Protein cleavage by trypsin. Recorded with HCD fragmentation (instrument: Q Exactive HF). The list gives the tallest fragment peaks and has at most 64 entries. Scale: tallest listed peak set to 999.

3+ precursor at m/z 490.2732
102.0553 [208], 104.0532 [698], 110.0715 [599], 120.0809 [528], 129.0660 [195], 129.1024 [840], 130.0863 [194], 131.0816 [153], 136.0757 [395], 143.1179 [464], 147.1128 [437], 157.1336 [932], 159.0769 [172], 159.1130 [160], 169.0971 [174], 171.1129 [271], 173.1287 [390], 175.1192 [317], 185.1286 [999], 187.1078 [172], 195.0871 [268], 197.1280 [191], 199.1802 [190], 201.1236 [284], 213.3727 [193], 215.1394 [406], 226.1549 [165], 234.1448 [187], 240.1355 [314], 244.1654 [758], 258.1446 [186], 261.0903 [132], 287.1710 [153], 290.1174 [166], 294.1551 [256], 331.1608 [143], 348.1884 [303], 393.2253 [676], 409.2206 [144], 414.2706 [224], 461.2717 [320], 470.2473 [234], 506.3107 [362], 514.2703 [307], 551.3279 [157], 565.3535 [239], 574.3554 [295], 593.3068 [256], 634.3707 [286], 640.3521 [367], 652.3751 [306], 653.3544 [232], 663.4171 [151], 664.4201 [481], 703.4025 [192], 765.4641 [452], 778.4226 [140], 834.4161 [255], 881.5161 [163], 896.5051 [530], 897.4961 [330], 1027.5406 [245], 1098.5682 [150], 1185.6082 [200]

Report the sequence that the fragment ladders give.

Precursor m/z 490.2732 at 3+ works out to 1467.798 Da neutral mass.

y series, read from the C-terminus, starting from water plus a proton (19.018):
y1 147.1128: +128.0950 = K
y2 244.1654: +97.0526 = P
y4 414.2706: +170.1052 = maybe A + V, or G + L/I; order not shown
y5 551.3279: +137.0573 = H
y6 652.3751: +101.0472 = T
y7 765.4641: +113.0890 = L/I
y8 896.5051: +131.0410 = M
y9 1027.5406: +131.0355 = M
y10 1098.5682: +71.0276 = A
y11 1185.6082: +87.0400 = S
Last y ion to whole peptide (MH+): 283.20 = an unresolved gap

Sequence with mass gaps: [283.20]SAMMLTH[170.1052]PK. I and L are not distinguished.

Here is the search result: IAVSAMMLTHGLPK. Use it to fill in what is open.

283.20: IAV, 283.190 by calculation
170.1052: GL, 170.106 by calculation
Calculated mass 1467.794 Da; observed 1467.798 Da.

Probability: 99%
Explained peaks: immonium M at 104.0532 | immonium H at 110.0715 | y1-H2O at 129.1024 | y1-NH3 at 130.0863 | y1 at 147.1128 | a2 at 157.1336 | b2 at 185.1286 | y2-H2O at 226.1549 | AVS-H2O internal at 240.1355 | y2 at 244.1654 | AVS internal at 258.1446 | SAM internal at 290.1174 | LTHG internal at 409.2206 | y4 at 414.2706 | y9++ at 514.2703 | y5 at 551.3279 | y11++ at 593.3068 | y6-H2O at 634.3707 | y6 at 652.3751 | y7 at 765.4641 | y8 at 896.5051 | y9 at 1027.5406 | y10 at 1098.5682 | y11 at 1185.6082